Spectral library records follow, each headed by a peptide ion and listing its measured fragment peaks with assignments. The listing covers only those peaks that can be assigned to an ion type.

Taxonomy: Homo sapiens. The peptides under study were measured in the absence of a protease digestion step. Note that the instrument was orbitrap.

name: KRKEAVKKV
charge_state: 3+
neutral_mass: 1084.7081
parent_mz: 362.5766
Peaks
- pico m/z 1085.713, int. 17.1 = precursor
- pico m/z 951.611, int. 80.1 = b8-NH3
- pico m/z 840.542, int. 56.2 = b7
- pico m/z 823.515, int. 27.3 = b7-NH3
- pico m/z 712.446, int. 94.9 = b6
- pico m/z 695.419, int. 52.4 = b6-NH3
- pico m/z 684.451, int. 100.0 = a6
- pico m/z 613.377, int. 23.2 = b5
- pico m/z 596.351, int. 36.8 = b5-NH3
- pico m/z 585.384, int. 16.7 = a5
- pico m/z 542.341, int. 18.9 = b4
- pico m/z 525.314, int. 45.7 = b4-NH3
- pico m/z 524.331, int. 7.7 = b4-H2O
- pico m/z 420.774, int. 30.5 = b7^2+
- pico m/z 413.298, int. 10.0 = b3
- pico m/z 412.262, int. 18.3 = b7-NH3^2+
- pico m/z 411.768, int. 8.5 = b7-H2O^2+
- pico m/z 396.271, int. 37.7 = b3-NH3
- pico m/z 374.276, int. 24.6 = y3
- pico m/z 356.727, int. 11.9 = b6^2+
- pico m/z 298.679, int. 7.9 = b5-NH3^2+
- pico m/z 285.203, int. 23.2 = b2
- pico m/z 268.177, int. 28.6 = b2-NH3
- pico m/z 246.182, int. 31.4 = y2
- pico m/z 229.155, int. 9.4 = y2-NH3
- pico m/z 228.171, int. 12.5 = y2-H2O
- pico m/z 118.086, int. 38.9 = y1
END
ID confidence: 0.99

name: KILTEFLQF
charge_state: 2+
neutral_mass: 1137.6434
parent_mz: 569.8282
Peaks
- pico m/z 845.513, int. 12.6 = b7
- pico m/z 817.515, int. 6.0 = a7
- pico m/z 732.428, int. 33.3 = b6
- pico m/z 714.419, int. 10.8 = b6-H2O
- pico m/z 704.434, int. 18.5 = a6
- pico m/z 585.360, int. 17.0 = b5
- pico m/z 567.350, int. 5.3 = b5-H2O
- pico m/z 491.250, int. 18.2 = int(LTEF)
- pico m/z 390.202, int. 4.5 = y3-NH3
- pico m/z 378.167, int. 11.6 = int(TEF)
- pico m/z 355.270, int. 6.6 = b3
- pico m/z 344.182, int. 5.3 = int(LTE)
- pico m/z 327.275, int. 5.0 = a3
- pico m/z 326.171, int. 7.5 = int(LTE-H2O)
- pico m/z 294.146, int. 4.1 = y2
- pico m/z 277.119, int. 23.9 = y2-NH3
- pico m/z 276.135, int. 31.0 = y2-H2O
- pico m/z 214.192, int. 5.6 = a2
- pico m/z 166.086, int. 50.8 = y1
- pico m/z 120.081, int. 100.0 = F immonium
END
ID confidence: 0.99